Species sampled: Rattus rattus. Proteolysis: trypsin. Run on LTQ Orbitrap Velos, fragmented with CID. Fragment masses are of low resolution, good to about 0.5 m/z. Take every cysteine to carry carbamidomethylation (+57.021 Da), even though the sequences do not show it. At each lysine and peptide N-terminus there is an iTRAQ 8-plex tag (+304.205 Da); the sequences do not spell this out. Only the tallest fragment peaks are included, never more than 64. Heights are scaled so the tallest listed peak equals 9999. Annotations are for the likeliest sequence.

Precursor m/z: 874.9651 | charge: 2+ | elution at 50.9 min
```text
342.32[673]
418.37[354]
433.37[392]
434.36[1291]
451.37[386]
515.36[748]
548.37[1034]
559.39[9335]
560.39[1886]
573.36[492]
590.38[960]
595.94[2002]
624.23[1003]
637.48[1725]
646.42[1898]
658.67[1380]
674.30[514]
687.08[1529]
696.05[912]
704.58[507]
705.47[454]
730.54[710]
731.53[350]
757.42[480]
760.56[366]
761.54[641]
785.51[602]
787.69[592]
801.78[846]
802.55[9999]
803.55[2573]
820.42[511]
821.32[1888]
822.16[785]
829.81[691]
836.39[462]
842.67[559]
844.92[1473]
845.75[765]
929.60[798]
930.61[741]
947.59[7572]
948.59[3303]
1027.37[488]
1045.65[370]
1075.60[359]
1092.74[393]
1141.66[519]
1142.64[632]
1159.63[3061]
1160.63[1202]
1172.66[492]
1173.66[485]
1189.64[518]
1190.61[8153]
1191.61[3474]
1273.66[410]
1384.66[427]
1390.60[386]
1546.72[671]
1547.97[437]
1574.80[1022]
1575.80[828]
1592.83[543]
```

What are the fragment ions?
y5 (559.39) | y6 (674.30) | y7 (787.69) | y8 (947.59) | y10 (1159.63) | y11^2 (658.67) | b1 (434.36) | b2 (590.38) | b4 (802.55) | b6 (1075.60) | b7 (1190.61) | b7^2 (595.94) | b8^2 (646.42) | b9 (1390.60) | b9^2 (696.05) | b11 (1574.80) | y3-NH3 (342.32) | y8-H2O (929.60) | y9-NH3 (1045.65) | y10-H2O (1141.66) | y10-NH3 (1142.64) | b2-NH3 (573.36) | b4-NH3 (785.51) | b7-H2O (1172.66) | b8-H2O (1273.66) | b8-H2O^2 (637.48) | y5 isotope (560.39) | b4 isotope (803.55) | y8 isotope (948.59) | y10 isotope (1160.63) | b7 isotope (1191.61) | b11 isotope (1575.80)

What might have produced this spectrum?
ERPDCLDTVLAR
Reliability: 99%

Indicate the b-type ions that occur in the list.
b1, b2, b4, b6, b7, b8, b9 and b11.

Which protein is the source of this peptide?
Vacuolar protein sorting-associated protein 18 homolog (Vps18, F7F0E9, Rattus norvegicus), residues 417 to 428.

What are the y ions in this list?
y5, y6, y7, y8, y10 and y11.